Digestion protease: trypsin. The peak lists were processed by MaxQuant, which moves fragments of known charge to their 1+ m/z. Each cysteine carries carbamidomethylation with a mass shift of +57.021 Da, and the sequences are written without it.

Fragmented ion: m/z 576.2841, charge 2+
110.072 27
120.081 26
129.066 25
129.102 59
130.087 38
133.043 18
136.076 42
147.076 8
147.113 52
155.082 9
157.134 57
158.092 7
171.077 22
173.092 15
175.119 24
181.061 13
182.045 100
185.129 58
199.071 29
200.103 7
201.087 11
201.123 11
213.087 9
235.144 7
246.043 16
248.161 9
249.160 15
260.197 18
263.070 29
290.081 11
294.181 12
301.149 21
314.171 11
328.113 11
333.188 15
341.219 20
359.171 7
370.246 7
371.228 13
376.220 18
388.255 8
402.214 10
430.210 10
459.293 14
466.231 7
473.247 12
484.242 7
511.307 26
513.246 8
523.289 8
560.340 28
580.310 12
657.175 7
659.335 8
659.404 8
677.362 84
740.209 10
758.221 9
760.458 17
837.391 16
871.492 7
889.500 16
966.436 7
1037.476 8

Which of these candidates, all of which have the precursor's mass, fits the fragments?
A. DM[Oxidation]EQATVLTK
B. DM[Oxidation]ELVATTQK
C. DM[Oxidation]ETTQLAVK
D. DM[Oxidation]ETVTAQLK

Answer D: DM[Oxidation]ETVTAQLK. The matched b and y ions number 5 for A, 5 for B, 5 for C and 9 for D.

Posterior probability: 0.99
Peak assignments:
m/z 129.102: y1-H2O+
m/z 130.087: y1-NH3+
m/z 147.113: y1+
m/z 199.071: b2-CH4SO+
m/z 260.197: y2+
m/z 263.070: b2+
m/z 328.113: b3-CH4SO+
m/z 370.246: y3-H2O+
m/z 371.228: y3-NH3+
m/z 388.255: y3+
m/z 459.293: y4+
m/z 560.340: y5+
m/z 659.404: y6+
m/z 760.458: y7+
m/z 871.492: y8-H2O+
m/z 889.500: y8+